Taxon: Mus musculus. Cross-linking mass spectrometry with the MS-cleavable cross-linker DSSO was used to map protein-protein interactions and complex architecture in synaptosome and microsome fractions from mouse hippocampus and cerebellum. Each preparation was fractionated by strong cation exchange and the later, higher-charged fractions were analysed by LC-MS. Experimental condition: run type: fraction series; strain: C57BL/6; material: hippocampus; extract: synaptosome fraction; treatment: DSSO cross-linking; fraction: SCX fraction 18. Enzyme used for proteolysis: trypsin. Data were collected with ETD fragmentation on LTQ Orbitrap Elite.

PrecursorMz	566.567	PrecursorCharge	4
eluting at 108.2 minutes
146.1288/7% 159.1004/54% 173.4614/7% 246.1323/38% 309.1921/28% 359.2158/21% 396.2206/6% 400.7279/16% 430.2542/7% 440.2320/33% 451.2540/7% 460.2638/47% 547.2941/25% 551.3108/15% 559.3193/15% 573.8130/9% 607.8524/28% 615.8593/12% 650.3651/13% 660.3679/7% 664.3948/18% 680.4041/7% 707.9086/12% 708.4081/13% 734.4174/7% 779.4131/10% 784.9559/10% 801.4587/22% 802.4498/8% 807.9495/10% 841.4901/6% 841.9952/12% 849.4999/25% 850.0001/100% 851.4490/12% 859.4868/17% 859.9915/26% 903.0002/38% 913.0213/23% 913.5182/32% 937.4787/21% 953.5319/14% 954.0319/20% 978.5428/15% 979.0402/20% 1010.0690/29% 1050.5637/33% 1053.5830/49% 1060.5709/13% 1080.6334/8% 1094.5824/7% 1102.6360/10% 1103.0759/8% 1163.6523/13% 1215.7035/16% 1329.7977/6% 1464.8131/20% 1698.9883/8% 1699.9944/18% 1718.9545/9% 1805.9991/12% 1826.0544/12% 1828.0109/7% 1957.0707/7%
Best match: KYMLPEASILVTTRPSTISR
Reliability: confident, 99%
Mods: none | Theoretical neutral mass: 2262.2406 Da | Cleavages seen: 16 of 19 | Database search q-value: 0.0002 | Protein: NLR family member X1 (Nlrx1, Q3TL44) | Location: 278-297 | Organism: Mus musculus | Measured neutral mass: 2262.239 Da | Order not shown by the fragments: L4-P5, V11-T12, R14-P15
What each peak is:
ion	m/z
c1	146.13
z1	159.10
z2	246.13
c2	309.19
z3	359.22
z7²⁺	400.73
c3	440.23
z8²⁺	451.25
z4	460.26
z5	547.29
z10²⁺	551.31
z11²⁺	607.85
c5	650.37
y6	660.37
z12²⁺	664.39
z13²⁺	707.91
z13²⁺ M+1	708.41
c6	779.41
z7+H	801.46
z15²⁺	807.95
c15²⁺	859.49
c15²⁺ M+1	859.99
c16²⁺	903.00
z17²⁺	913.02
z17²⁺ M+1	913.52
c8	937.48
c17²⁺	953.53
c17²⁺ M+1	954.03
z18²⁺	978.54
z18²⁺ M+1	979.04
c18²⁺	1010.07
c9	1050.56
c19²⁺	1053.58
c10	1163.65
z11+H	1215.70
c13	1464.81
z18+H	1957.07